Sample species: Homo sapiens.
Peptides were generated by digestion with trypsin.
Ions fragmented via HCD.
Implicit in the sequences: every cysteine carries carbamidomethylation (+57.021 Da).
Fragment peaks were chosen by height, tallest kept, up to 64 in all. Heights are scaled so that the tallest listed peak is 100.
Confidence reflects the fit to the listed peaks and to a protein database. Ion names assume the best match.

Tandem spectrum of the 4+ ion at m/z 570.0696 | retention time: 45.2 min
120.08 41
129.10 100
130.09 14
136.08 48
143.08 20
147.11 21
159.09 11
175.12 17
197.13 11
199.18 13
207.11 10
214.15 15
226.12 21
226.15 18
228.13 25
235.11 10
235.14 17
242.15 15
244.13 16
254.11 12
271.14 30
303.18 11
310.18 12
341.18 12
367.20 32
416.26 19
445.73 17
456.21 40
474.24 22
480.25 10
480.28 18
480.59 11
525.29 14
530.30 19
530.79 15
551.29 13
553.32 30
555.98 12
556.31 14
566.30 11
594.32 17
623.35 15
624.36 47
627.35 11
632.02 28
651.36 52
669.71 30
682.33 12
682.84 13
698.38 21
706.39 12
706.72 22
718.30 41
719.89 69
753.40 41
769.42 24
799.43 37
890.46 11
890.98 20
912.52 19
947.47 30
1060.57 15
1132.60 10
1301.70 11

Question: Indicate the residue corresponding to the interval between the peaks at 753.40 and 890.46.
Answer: gap=137.06; residue=histidine (H); residue mass=137.06

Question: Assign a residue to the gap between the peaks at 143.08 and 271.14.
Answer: The gap equals 128.06 and corresponds to glutamine (Q), which has a residue mass of 128.06.

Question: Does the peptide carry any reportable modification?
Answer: Yes, the peptide bears carbamylation on the N-terminus.

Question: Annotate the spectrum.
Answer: 175.12: y1 +R, 303.18: y2 +Q, 416.26: y3 +L, 553.32: y4 +H, 624.36: y5 +A, 753.40: y6 +E, 890.46: y7 +H, 445.73: y7^2+, 947.47: y8 +G, 474.24: y8^2+, 1060.57: y9 +L, 530.79: y9^2+, 566.30: y10^2+ +A, 1301.70: y12 +GL, 651.36: y12^2+, 719.89: y13^2+ +H, 769.42: y14^2+ +V, 555.98: y15^3+ +K, 890.98: y16^2+ +D, 594.32: y16^3+, 632.02: y17^3+ +L, 669.71: y18^3+ +L, 143.08: b1 +(+43.01)-V, 271.14: b2 +Q, 254.11: b2-NH3, 367.20: b3-NH3, 480.28: b4-NH3, 214.15: internal-QL-CO, 242.15: internal-QL, 244.13: internal-DK, 480.25: internal-DKVH, 556.31: y15^3+ isotope

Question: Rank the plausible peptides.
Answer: (+43.01)-VQLLDKVHGLALGHEAHLQR, probability 0.99

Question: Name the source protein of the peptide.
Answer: EMILIN-3 (EMILIN3, Q9NT22), residues 266 to 285.

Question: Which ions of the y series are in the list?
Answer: y1, y2, y3, y4, y5, y6, y7, y8, y9, y10, y12, y13, y14, y15, y16, y17 and y18.

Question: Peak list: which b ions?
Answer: b1 and b2.

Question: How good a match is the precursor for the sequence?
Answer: Taking 570.0698 as the calculated m/z, the error equals -0.4 ppm.